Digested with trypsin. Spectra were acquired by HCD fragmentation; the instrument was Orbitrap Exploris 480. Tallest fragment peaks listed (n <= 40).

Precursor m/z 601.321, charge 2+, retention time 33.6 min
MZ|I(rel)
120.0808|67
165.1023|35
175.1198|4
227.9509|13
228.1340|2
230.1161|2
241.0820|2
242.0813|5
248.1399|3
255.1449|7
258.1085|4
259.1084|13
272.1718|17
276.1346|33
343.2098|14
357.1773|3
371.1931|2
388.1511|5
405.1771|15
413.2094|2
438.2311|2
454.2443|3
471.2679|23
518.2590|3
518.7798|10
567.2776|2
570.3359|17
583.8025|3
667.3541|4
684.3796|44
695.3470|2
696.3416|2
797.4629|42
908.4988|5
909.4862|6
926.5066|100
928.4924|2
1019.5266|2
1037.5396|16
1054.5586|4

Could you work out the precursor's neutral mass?
1200.627 Da. Working: subtract the proton mass 1.00728 from the m/z, then multiply by 2.

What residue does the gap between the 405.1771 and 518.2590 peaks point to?
For a gap of 113.0819, the match is leucine or isoleucine (L/I), with residue mass 113.0841.

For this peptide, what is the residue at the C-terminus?
R (arginine).

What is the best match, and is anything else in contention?
FQELNVQAPR
Est. probability: 99%
Competing matches: none found

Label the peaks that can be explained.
[(926.51, "y8+"), (120.08, "F immonium"), (684.38, "y6+"), (797.46, "y7+"), (276.13, "b2+"), (471.27, "y4+"), (570.34, "y5+"), (272.17, "y2+"), (1037.54, "y9-NH3+"), (405.18, "b3+"), (343.21, "y3+"), (259.11, "b2-NH3+"), (518.78, "y9-H2O++"), (255.14, "y2-NH3+"), (909.49, "y8-NH3+"), (388.15, "b3-NH3+"), (908.50, "y8-H2O+"), (1054.56, "y9+"), (175.12, "y1+"), (667.35, "y6-NH3+"), (258.11, "int(QE)"), (248.14, "a2+"), (357.18, "int(ELN)"), (454.24, "y4-NH3+"), (518.26, "b4+"), (228.13, "int(LN)"), (371.19, "int(QEL)"), (230.12, "int(QE-CO)")]